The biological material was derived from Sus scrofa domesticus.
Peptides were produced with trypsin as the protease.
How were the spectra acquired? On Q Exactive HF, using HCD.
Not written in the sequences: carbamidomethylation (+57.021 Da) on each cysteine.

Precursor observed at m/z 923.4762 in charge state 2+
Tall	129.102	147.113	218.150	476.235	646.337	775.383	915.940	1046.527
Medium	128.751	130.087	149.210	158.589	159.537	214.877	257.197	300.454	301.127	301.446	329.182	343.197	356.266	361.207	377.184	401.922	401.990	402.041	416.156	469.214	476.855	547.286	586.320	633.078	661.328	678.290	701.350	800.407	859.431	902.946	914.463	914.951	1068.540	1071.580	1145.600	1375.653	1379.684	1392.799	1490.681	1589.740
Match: KKVDDDVGTIEGLEEAK - secure
Theoretical neutral mass: 1844.9367 Da
Mass error: +0.6 ppm
Matched intensity: 58%
Bond coverage: 12 of 16
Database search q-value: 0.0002
Order taken from the database: G8-I10, G12-L13
Fragment annotation:
147.113,y1
218.150,y2
476.235,y4
646.337,y6
775.383,y7
1046.527,y10
1145.600,y11
1375.653,y13
1490.681,y14
1589.740,y15
859.431,y16++
257.197,b2
356.266,b3
586.320,b5
701.350,b6
800.407,b7
1071.580,b10
129.102,y1-H2O
130.087,y1-NH3
329.182,y3-H2O
914.463,precursor-H2O++
914.951,precursor-NH3++
343.197,int KVD